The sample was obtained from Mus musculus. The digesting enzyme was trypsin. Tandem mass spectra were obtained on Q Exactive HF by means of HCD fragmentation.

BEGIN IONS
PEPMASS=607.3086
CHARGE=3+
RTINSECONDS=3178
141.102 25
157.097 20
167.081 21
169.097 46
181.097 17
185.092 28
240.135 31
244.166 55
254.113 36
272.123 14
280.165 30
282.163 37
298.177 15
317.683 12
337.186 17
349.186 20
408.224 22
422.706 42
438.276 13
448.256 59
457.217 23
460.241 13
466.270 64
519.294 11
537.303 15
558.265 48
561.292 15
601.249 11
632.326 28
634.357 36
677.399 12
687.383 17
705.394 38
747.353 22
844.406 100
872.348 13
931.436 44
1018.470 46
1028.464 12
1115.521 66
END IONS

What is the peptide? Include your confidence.
PAPTVPAAPSSPDATSEPK
Conf.: 0.99
Other contenders: none

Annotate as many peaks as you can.
a2 = 141.102 | PS-CO internal = 157.097 | PS-H2O internal = 167.081 | b2 = 169.097 | PS internal = 185.092 | PAA internal = 240.135 | y2 = 244.166 | PSS-H2O internal = 254.113 | PSS internal = 272.123 | PTV-H2O internal = 280.165 | PTV internal = 298.177 | PAAP internal = 337.186 | b4-H2O = 349.186 | y8(2+) = 422.706 | b5-H2O = 448.256 | y9-H2O(2+) = 457.217 | y4 = 460.241 | b5 = 466.270 | PTVPAA internal = 537.303 | y11(2+) = 558.265 | y5 = 561.292 | PDATSE internal = 601.249 | y6 = 632.326 | b7 = 634.357 | a8 = 677.399 | b8-H2O = 687.383 | b8 = 705.394 | y7 = 747.353 | y8 = 844.406 | y9 = 931.436 | y10 = 1018.470 | y11 = 1115.521

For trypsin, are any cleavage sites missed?
There are none.